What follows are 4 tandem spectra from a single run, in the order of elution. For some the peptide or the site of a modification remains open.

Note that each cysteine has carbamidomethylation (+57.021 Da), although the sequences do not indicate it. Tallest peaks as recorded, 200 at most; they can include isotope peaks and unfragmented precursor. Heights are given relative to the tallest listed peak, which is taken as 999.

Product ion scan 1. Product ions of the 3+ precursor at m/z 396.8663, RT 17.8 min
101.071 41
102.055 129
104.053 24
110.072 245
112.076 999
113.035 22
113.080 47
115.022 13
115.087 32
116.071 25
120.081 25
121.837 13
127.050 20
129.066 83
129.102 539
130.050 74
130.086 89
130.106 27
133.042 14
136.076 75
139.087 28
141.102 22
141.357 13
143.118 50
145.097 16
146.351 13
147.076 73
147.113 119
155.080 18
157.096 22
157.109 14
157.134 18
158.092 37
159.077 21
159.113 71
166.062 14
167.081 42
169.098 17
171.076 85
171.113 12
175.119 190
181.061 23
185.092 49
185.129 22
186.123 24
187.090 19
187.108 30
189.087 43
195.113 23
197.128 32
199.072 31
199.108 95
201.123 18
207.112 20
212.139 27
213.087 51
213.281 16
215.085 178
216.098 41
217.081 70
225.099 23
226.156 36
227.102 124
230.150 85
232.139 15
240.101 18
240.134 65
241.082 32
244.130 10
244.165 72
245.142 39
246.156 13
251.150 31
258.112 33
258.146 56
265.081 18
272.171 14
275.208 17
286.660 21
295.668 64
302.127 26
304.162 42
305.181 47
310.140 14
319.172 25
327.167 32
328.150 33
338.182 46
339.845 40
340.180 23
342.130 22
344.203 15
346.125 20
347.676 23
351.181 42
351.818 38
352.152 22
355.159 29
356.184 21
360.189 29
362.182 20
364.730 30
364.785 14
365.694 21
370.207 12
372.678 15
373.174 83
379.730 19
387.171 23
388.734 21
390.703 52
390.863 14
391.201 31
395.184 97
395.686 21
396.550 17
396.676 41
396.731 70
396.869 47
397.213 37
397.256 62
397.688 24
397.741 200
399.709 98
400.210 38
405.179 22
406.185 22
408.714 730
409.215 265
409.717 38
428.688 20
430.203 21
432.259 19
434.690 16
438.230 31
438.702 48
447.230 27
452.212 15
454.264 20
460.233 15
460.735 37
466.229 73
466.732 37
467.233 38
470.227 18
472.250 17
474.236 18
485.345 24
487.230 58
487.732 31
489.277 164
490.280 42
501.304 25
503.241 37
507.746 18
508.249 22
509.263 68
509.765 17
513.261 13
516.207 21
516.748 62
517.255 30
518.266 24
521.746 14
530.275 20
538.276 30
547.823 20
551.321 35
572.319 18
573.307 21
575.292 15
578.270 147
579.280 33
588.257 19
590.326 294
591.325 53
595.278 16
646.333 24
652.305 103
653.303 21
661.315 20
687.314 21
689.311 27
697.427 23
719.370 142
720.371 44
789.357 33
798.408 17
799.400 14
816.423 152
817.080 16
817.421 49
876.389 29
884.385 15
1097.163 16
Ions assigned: y1+ +R 175.119 | y2+ +E 304.162 | y3+ +K 432.259 | y4+ +G 489.277 | y4++ 245.142 | y5+ +T 590.326 | y5++ 295.668 | y6+ +E 719.370 | y6++ 360.189 | y7+ +P 816.423 | y7++ 408.714 | y8++ +D 466.229 | y9++ +T 516.748 | b1+ +[Formyl]-K 157.096 | b2+ +T 258.146 | b3+ +D 373.174 | b3++ 187.090 | b4+ +P 470.227 | b9++ 507.746 | y1-H2O+ 157.109 | y1-NH3+ 158.092 | y4-NH3+ 472.250 | y5-H2O+ 572.319 | y5-H2O++ 286.660 | y6-H2O++ 351.181 | y7-H2O+ 798.408 | y7-NH3+ 799.400 | y7-H2O++ 399.709 | b2-H2O+ 240.134 | b3-H2O+ 355.159 | b4-H2O+ 452.212 | b4-NH3++ 227.102 | a1+ 129.102 | a2+ 230.150 | precursor-H2O+++ 390.863 | precursor+++ 396.869 | internal TG 159.077 | internal DP-CO 185.092 | internal GK 186.123 | internal TD-CO 189.087 | internal TD-H2O 199.072 | internal DP 213.087 | internal TD 217.081 | internal PET-H2O 310.140 | internal PET 328.150 | internal DPE 342.130 | imm(E) 102.055 | a1+ M+1 130.106 | y7-H2O++ M+1 400.210 | y7++ M+1 409.215 | y7++ M+2 409.717 | y8++ M+1 466.732 | y8++ M+2 467.233 | y4+ M+1 490.280 | b9++ M+1 508.249 | y5+ M+1 591.325 | y6+ M+1 720.371 | y7+ M+1 817.421
Potential peptides:
1) [Formyl]-KTDPETGKER	low, 40%
2) K[Formyl]TDPETGKER	very low, 25%
3) KT[Formyl]DPETGKER	very low, 25%
Too few site-determining ions to place the modification firmly.
From protein: Glycerol-3-phosphate dehydrogenase, mitochondrial (Gpd2, Q64521)

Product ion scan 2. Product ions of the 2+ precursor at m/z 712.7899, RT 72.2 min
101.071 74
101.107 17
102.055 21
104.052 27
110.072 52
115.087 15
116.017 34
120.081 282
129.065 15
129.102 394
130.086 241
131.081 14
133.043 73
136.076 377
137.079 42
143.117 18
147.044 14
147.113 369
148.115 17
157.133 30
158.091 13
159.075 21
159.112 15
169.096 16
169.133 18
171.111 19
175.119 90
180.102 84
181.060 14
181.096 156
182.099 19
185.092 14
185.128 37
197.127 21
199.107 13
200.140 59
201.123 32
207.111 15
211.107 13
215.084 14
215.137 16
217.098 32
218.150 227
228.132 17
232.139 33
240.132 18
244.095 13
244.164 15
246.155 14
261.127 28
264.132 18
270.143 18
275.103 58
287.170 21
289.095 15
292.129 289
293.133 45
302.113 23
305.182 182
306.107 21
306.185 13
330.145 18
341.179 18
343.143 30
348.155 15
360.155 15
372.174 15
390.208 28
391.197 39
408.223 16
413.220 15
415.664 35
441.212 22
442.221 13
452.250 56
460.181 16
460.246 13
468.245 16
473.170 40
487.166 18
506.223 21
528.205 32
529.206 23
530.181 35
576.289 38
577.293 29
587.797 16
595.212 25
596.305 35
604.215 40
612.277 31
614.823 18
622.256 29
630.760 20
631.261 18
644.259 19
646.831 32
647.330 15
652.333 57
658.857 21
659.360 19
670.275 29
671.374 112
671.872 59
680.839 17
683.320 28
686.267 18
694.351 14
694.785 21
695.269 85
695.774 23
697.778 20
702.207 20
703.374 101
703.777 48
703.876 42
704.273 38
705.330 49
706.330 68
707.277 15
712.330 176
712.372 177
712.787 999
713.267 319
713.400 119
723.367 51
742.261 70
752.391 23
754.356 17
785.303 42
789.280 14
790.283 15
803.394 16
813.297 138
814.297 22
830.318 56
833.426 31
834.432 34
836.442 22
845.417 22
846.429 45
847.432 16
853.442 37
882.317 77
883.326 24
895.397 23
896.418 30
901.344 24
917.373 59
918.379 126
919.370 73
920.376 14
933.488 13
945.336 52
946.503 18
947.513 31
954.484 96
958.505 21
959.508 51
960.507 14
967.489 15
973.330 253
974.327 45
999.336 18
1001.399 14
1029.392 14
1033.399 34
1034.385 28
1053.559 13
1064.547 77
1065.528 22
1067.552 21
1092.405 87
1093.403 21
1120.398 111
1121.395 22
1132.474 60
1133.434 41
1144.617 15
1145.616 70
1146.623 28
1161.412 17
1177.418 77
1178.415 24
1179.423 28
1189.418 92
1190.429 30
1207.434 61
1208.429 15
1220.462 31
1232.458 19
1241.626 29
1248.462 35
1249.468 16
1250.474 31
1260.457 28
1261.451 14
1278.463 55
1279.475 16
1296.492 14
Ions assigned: y1+ +K 147.113 | y2+ +A 218.150 | y3+ +S 305.182 | y4+ +F 452.250 | y5+ +C 612.277 | y6+ +A 683.320 | y8++ +PD[Cation:Al] 460.181 | y9+ +D 1034.385 | b2+ +YQ 292.129 | b3+ +V 391.197 | b4+ +D 506.223 | b6+ +PD[Cation:Al] 742.261 | b7+ +A 813.297 | b8+ +C 973.330 | b9+ +F 1120.398 | b10+ +S 1207.434 | b11+ +A 1278.463 | y1-H2O+ 129.102 | y1-NH3+ 130.086 | y2-H2O+ 200.140 | y2-NH3+ 201.123 | y3-H2O+ 287.170 | y8-H2O+ 901.344 | y11-H2O++ 622.256 | b2-NH3+ 275.103 | b10-H2O+ 1189.418 | b11-H2O+ 1260.457 | a2+ 264.132 | a7+ 785.303 | a8+ 945.336 | a9+ 1092.405 | a11+ 1250.474 | precursor-H2O++ 703.777 | precursor++ 712.787 | internal SA-CO 131.081 | internal SA 159.075 | internal QV 228.132 | imm(Q) 101.071 | imm(K) 101.107 | imm(F) 120.081 | imm(C(cam)) 133.043 | imm(Y) 136.076 | imm(Y) M+1 137.079 | y1+ M+1 148.115 | b2+ M+1 293.133 | y3+ M+1 306.185 | precursor-H2O++ M+1 704.273 | b7+ M+1 814.297 | b8+ M+1 974.327 | a9+ M+1 1093.403 | b9+ M+1 1121.395 | b10-H2O+ M+1 1190.429 | b10+ M+1 1208.429 | b11-H2O+ M+1 1261.451 | b11+ M+1 1279.475
Potential peptides:
1) YQVDPDACFSAK with an aluminium ion in place of three protons (+23.958 Da); the site is not settled	fairly high, 90%
From protein: Non-selective voltage-gated ion channel VDAC1 (Vdac1, Q60932)

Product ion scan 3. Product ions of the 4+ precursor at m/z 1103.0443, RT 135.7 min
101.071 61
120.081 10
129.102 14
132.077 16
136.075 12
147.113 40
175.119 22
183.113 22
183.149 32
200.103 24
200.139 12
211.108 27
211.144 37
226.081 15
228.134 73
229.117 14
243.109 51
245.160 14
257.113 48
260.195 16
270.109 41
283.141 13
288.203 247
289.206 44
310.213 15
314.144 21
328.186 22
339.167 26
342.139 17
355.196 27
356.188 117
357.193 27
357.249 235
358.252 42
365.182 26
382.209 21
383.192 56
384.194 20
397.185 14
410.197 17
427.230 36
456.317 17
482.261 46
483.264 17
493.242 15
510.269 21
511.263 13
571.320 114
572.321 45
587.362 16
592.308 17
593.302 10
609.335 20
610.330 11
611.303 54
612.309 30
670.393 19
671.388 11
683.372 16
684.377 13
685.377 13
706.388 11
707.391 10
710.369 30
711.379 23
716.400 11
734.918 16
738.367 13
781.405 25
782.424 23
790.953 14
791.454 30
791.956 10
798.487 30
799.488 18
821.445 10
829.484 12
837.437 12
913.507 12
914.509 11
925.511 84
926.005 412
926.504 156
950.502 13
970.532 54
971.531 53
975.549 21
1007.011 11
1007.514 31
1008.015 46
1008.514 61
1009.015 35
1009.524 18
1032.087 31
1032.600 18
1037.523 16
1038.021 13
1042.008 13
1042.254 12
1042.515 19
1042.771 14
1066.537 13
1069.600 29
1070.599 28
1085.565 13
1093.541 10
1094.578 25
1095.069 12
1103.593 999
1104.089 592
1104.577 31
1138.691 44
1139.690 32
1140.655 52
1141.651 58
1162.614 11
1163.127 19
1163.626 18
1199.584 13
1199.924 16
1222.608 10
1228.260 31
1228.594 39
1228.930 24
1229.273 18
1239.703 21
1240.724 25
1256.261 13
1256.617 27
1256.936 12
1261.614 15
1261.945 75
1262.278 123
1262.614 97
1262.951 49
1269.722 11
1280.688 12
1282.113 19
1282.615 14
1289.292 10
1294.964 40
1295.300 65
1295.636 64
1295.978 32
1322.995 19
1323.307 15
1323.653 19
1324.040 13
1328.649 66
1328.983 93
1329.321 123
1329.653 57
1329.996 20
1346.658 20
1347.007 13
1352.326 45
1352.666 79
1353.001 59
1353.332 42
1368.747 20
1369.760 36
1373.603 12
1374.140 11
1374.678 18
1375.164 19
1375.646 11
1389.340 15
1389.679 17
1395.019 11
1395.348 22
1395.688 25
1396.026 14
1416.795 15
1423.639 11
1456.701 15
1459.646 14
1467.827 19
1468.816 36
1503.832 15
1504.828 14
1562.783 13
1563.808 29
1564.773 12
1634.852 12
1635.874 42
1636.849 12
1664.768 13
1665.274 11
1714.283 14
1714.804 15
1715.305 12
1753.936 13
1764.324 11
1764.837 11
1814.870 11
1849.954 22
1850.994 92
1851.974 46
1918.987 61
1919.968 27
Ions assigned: no assignments
Potential peptides: none found

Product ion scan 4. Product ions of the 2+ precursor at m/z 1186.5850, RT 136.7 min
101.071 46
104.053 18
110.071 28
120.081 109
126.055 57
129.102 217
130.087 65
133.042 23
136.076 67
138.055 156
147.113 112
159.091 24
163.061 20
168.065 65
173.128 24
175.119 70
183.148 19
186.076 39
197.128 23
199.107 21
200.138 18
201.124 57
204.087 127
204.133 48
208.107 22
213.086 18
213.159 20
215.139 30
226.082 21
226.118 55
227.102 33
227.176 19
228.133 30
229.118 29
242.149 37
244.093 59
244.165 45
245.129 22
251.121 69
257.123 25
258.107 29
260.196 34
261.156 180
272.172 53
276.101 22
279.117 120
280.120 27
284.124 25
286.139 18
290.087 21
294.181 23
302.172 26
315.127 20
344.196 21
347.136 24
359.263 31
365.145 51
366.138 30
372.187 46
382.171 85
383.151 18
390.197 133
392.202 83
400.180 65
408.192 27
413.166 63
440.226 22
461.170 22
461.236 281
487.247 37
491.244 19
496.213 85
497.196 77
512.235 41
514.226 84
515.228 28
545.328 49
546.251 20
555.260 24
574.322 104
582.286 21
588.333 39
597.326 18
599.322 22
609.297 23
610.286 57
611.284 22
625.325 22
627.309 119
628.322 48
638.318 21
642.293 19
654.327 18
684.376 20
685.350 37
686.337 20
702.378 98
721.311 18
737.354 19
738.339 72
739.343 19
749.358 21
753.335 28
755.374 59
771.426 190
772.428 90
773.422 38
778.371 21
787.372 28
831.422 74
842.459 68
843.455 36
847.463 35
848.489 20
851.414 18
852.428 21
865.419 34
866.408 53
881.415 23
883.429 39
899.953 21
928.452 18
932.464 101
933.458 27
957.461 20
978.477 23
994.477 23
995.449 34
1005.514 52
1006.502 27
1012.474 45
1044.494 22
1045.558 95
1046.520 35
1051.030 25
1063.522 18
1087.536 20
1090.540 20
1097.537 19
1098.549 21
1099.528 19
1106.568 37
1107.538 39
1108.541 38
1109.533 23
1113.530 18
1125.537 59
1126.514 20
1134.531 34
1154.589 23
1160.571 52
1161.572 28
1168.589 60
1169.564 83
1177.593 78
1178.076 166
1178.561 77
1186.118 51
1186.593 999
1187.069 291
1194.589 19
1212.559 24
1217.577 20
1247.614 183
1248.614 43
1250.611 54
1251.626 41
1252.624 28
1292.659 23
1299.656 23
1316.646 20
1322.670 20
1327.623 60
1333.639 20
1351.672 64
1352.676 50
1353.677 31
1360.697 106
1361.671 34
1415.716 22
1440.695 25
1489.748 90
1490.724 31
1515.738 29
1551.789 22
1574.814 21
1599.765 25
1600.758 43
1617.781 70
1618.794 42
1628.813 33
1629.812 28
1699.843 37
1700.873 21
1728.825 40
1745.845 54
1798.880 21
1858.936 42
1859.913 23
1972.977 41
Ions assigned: y1+ +K 147.113 | y2+ +G 204.133 | y3+ +G 261.156 | y4+ +E 390.197 | y5+ +A 461.236 | y6+ +I 574.322 | y7+ +Q 702.378 | y8+ +E 831.422 | y9+ +T 932.464 | y10+ +L 1045.558 | y11+ +D 1160.571 | y12+ +S 1247.614 | y13+ +I 1360.697 | y14+ +E 1489.748 | y15+ +Q 1617.781 | y16+ +Q 1745.845 | y17+ +L 1858.936 | y18+ +N 1972.977 | b2+ +EN 244.093 | b3+ +K[Formyl] 400.180 | b4+ +N 514.226 | b5+ +L 627.309 | b6+ +Q 755.374 | b7+ +Q 883.429 | b8+ +E 1012.474 | b9+ +I 1125.537 | b11+ +SD 1327.623 | b12+ +L 1440.695 | b20++ 1113.530 | y1-H2O+ 129.102 | y1-NH3+ 130.087 | y7-H2O+ 684.376 | y7-NH3+ 685.350 | y15-H2O+ 1599.765 | y15-NH3+ 1600.758 | y16-NH3+ 1728.825 | y18-NH3++ 978.477 | b2-H2O+ 226.082 | b3-H2O+ 382.171 | b3-NH3+ 383.151 | b4-H2O+ 496.213 | b4-NH3+ 497.196 | b5-H2O+ 609.297 | b5-NH3+ 610.286 | b6-H2O+ 737.354 | b6-NH3+ 738.339 | b7-H2O+ 865.419 | b7-NH3+ 866.408 | b8-H2O+ 994.477 | b8-NH3+ 995.449 | b9-H2O+ 1107.538 | b10-H2O+ 1194.589 | a3+ 372.187 | precursor-H2O++ 1177.593 | precursor-NH3++ 1178.076 | internal IS-CO 173.128 | internal LT-H2O 197.128 | internal NL-CO 200.138 | internal IS 201.124 | internal LT 215.139 | internal NL 228.133 | internal DL 229.118 | internal LQ 242.149 | internal QQ 257.123 | internal QE 258.107 | internal AEGG 315.127 | imm(Q) 101.071 | b4+ M+1 515.228 | b5-NH3+ M+1 611.284 | b6-NH3+ M+1 739.343 | b9-H2O+ M+1 1108.541 | y11+ M+1 1161.572 | y12+ M+1 1248.614 | y15+ M+1 1618.794
Potential peptides:
1) ENK[Formyl]NLQQEISDLTEQIAEGGK	medium, 65%
2) [Formyl]-ENKNLQQEISDLTEQIAEGGK	very low, 25%
Too few site-determining ions to place the modification firmly.

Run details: Sample origin: Mus musculus. Sample conditions: genotype: wild type; material: skeletal muscle; extract: integral membrane fraction (carbonate-extracted); time: adult. Enzymatic digestion was performed using trypsin.